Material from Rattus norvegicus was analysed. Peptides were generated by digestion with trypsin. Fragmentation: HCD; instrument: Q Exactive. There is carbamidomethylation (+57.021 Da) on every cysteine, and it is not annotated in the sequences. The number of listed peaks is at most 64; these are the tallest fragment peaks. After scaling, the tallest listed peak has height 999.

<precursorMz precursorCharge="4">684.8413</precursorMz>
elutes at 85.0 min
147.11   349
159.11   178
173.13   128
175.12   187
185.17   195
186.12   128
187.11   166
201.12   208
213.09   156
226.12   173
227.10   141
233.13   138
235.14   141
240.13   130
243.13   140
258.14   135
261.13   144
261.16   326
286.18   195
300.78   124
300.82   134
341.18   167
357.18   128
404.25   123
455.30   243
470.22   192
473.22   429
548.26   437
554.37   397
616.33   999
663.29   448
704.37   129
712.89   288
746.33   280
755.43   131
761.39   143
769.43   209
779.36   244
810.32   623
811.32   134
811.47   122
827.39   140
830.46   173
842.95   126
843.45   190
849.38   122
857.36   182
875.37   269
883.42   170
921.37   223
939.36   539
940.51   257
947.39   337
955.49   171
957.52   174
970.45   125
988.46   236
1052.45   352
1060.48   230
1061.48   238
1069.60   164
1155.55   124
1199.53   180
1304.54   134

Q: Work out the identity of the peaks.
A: 810.32 -> y(7); 939.36 -> y(8); 663.29 -> y(6); 548.26 -> y(5); 554.37 -> b(5); 1052.45 -> y(9); 147.11 -> y(1); 261.16 -> y(2); 712.89 -> b(12) 2+; 746.33 -> y(7)-CH4SO; 875.37 -> y(8)-CH4SO; 940.51 -> b(8); 455.30 -> b(4); 988.46 -> y(9)-CH4SO; 921.37 -> y(8)-H2O; 769.43 -> b(13) 2+; 843.45 -> b(14) 2+ 13C; 955.49 -> b(16)-NH3 2+; 704.37 -> b(12)-NH3 2+; 357.18 -> int(VEQ); 842.95 -> b(14) 2+; 811.47 -> b(7)

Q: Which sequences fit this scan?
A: {"KLNVVEQEKIDQLM(+15.99)IEM(+15.99)DGTENK": "99%"}

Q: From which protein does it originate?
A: Alpha-enolase (Eno1, P04764), residues 81 to 103 (other genes whose proteins hold it: 4).

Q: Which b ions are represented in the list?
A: b4, b5, b7, b8, b12, b13 and b14.

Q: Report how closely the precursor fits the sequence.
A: Taking 684.8412 as the calculated m/z, the error equals +0.1 ppm.

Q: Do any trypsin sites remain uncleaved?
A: The chain stayed uncut after K1 and K9, which makes 2.